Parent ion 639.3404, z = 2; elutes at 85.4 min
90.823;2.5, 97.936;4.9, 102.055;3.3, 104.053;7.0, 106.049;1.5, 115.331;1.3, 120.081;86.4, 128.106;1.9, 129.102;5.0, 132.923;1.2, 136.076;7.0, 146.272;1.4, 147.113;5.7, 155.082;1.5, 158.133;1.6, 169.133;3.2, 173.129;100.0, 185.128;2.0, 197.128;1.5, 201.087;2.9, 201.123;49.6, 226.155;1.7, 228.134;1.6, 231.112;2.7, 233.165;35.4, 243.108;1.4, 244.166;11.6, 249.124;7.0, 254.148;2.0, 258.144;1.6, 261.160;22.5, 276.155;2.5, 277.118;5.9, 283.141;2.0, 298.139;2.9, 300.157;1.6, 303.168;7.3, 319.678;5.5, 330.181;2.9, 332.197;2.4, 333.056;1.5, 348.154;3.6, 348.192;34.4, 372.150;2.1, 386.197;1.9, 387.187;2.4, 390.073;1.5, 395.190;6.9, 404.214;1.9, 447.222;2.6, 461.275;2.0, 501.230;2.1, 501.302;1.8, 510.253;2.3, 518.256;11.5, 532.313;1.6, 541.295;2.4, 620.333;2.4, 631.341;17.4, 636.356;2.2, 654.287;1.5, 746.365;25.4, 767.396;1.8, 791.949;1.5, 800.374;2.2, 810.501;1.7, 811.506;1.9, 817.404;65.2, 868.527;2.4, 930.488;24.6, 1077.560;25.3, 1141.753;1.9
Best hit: SIFLADINQEK
Estimated confidence: near certain, 99%
PTMs: none; Molecular formula: C57H92N14O19; Theoretical neutral mass: 1276.6663 Da; Mass error: -0.1 ppm; Matched intensity: 81%; Cleavages seen: 9 of 10; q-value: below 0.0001; Protein match: Palmitoyl-protein thioesterase 1 (NEMVEDRAFT_v1g187212, A7S9F2); Location: 159-169; Residues the ladder does not order: S1-I2
Assignments: {"102.055": "immonium E", "120.081": "immonium F", "129.102": "y1-H2O", "147.113": "y1", "173.129": "a2", "185.128": "internal LA", "201.123": "b2", "228.134": "internal IN", "233.165": "internal IF-CO", "243.108": "internal NQ", "258.144": "y2-H2O", "261.160": "internal IF", "276.155": "y2", "300.157": "internal LAD", "330.181": "b3-H2O", "332.197": "internal FLA", "348.192": "b3", "372.150": "internal NQE", "387.187": "y3-NH3", "404.214": "y3", "447.222": "internal FLAD", "461.275": "b4", "501.230": "y4-NH3", "518.256": "y4", "532.313": "b5", "631.341": "y5", "746.365": "y6", "800.374": "y7-NH3", "817.404": "y7", "930.488": "y8", "1077.560": "y9"}

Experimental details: The sample was sourced from Nematostella vectensis. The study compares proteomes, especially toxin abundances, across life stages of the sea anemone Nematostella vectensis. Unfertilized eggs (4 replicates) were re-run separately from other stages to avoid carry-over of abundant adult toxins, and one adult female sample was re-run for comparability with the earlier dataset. The peptides come from proteins digested with trypsin. Fragmentation: HCD; instrument: Q Exactive.